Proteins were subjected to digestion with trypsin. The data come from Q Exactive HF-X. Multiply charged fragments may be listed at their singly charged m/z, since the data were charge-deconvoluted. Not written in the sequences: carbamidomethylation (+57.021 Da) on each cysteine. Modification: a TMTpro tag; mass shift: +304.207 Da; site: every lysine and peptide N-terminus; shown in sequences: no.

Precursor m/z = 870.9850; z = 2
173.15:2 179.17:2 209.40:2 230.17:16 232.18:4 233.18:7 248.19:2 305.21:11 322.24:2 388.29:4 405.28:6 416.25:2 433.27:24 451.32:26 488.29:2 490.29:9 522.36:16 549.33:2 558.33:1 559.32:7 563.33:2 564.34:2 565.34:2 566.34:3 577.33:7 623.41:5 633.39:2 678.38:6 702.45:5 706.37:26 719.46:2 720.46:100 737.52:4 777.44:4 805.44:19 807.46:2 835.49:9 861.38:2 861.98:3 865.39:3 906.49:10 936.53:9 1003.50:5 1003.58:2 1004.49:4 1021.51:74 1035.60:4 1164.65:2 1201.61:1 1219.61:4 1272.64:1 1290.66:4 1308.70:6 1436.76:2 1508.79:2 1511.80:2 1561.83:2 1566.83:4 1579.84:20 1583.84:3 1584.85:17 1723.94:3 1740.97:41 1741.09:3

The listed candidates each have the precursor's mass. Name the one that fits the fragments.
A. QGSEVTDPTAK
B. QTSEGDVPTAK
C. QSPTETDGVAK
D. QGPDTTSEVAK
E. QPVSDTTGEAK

A = QGSEVTDPTAK.

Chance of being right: 99%
Annotation:
* 305.21 = tag ion
* 405.28 = a1
* 433.27 = b1
* 451.32 = y1
* 490.29 = b2
* 522.36 = y2
* 549.33 = a3
* 559.32 = b3-H2O
* 577.33 = b3
* 623.41 = y3
* 678.38 = a4
* 702.45 = y4-H2O
* 706.37 = b4
* 720.46 = y4
* 777.44 = a5
* 805.44 = b5
* 835.49 = y5
* 861.98 = p-H2O^2
* 906.49 = b6
* 936.53 = y6
* 1003.50 = b7-H2O
* 1004.49 = b7-NH3
* 1021.51 = b7
* 1035.60 = y7
* 1164.65 = y8
* 1201.61 = b9-H2O
* 1219.61 = b9
* 1272.64 = b10-H2O
* 1290.66 = b10
* 1308.70 = y10
* 1740.97 = p